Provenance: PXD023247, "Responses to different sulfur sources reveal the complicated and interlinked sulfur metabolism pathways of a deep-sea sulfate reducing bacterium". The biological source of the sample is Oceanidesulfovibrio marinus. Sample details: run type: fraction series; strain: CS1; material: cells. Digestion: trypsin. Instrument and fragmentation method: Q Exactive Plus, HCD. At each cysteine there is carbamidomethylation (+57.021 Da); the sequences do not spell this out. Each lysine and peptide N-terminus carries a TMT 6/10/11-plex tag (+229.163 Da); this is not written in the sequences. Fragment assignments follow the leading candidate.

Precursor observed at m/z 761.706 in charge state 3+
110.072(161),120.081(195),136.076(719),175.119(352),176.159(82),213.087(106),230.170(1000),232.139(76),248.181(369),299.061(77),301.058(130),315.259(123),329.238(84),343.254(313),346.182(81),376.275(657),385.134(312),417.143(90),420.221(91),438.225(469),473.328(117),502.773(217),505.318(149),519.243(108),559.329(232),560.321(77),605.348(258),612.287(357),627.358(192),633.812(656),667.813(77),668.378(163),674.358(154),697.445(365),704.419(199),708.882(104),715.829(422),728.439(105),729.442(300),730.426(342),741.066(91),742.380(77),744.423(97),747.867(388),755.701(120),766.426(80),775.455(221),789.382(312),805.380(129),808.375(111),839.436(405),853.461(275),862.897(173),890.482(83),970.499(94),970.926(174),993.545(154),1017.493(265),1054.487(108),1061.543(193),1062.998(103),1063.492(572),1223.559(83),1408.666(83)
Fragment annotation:
376.28,y1 +K
505.32,y2 +E
668.38,y3 +Y
853.46,y5 +GQ
633.81,y8++ +YID(+21.98)
747.87,y10++ +ID
805.38,y11++ +D
862.90,y12++ +D
970.93,y14++ +TD
343.25,b1 +L
559.33,b3 +TD
674.36,b4 +D
789.38,b5 +D
1017.49,b7 +ID
315.26,a1
755.70,p-H2O+++
136.08,immonium Y
230.17,cleaved tag
Call: LTDDDIDYIDGQYEK plus a sodium ion in place of a proton (+21.982 Da), site not determined (confidence 90%)
Source protein: CsbD family protein (DQK91_05600, A0A6P1ZHT1) | Species: Oceanidesulfovibrio marinus | Observed mass: 2282.096 Da